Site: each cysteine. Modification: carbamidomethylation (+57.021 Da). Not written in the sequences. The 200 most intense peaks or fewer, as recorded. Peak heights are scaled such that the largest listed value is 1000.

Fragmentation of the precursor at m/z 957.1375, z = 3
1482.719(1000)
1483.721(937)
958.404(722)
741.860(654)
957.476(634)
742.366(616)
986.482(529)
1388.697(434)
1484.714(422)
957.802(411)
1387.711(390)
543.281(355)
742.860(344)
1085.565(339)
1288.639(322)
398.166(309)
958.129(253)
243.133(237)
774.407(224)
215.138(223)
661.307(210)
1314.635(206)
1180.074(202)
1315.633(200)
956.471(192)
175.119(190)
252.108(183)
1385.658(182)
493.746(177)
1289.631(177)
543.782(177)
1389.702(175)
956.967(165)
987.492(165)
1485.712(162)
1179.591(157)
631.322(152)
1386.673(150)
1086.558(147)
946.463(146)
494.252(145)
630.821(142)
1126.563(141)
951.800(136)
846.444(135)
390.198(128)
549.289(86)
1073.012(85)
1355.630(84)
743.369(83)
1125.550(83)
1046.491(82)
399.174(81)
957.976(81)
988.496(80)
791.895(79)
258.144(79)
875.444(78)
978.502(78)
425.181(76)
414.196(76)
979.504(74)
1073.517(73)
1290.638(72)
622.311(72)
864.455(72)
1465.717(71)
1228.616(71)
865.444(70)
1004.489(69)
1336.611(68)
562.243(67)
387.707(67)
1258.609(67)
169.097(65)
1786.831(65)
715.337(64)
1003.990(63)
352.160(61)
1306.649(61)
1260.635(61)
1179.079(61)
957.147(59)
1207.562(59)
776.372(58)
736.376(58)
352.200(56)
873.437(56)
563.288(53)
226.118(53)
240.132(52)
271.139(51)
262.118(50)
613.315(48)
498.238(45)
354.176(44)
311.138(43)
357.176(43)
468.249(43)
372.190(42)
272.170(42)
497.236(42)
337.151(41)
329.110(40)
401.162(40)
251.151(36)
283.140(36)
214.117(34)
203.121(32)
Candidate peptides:
1. LENGVTIHNFYVPAGGDVPDREVNEK | 0.99
PTMs: none; Share of listed intensity explained: 63%; Species: Ruegeria pomeroyi; Residues the ladder does not order: L1-E2, T6-H8, G15-D17, P19-D20, E22-V23, N24-K26
Labelled peaks:
* 169.097 = PA internal
* 214.117 = VN internal
* 215.138 = a2
* 226.118 = PAG internal
* 243.133 = b2
* 251.151 = IH internal
* 252.108 = HN internal
* 258.144 = y2-H2O
* 262.118 = NF internal
* 271.139 = NGV internal
* 283.140 = PAGG internal
* 311.138 = FY internal
* 352.200 = TIH internal
* 357.176 = b3
* 372.190 = y3-H2O
* 387.707 = y6++
* 390.198 = y3
* 398.166 = PAGGD internal
* 399.174 = HNF internal
* 414.196 = b4
* 425.181 = NFY internal
* 493.746 = y8++
* 494.252 = y8++ M+1
* 497.236 = PAGGDV internal
* 543.281 = y9++
* 543.782 = y9++ M+1
* 562.243 = HNFY internal
* 563.288 = b10++
* 741.860 = y14++
* 742.366 = y14++ M+1
* 742.860 = y14++ M+2
* 743.369 = y14++ M+3
* 774.407 = y6
* 846.444 = b8-H2O
* 864.455 = b8
* 946.463 = y17++
* 978.502 = b9
* 979.504 = b9 M+1
* 986.482 = y8
* 987.492 = y8 M+1
* 988.496 = y8 M+2
* 1085.565 = y9
* 1125.550 = b10
* 1126.563 = b21++
* 1179.079 = y21++
* 1179.591 = y21++ M+1
* 1228.616 = y22++
* 1260.635 = a11
* 1288.639 = b11
* 1314.635 = y12
* 1315.633 = y12 M+1
* 1385.658 = y13
* 1386.673 = y13 M+1
* 1387.711 = b12
* 1482.719 = y14
* 1483.721 = y14 M+1
* 1484.714 = y14 M+2
* 1485.712 = y14 M+3

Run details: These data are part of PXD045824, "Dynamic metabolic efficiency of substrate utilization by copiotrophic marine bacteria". Organisms in this study: Alteromonas macleodii and Ruegeria pomeroyi DSS-3. Conditions of this sample: strain: DSS-3; material: cells; medium: acetate. Proteolysis was carried out with trypsin. MS instrument: Orbitrap Fusion.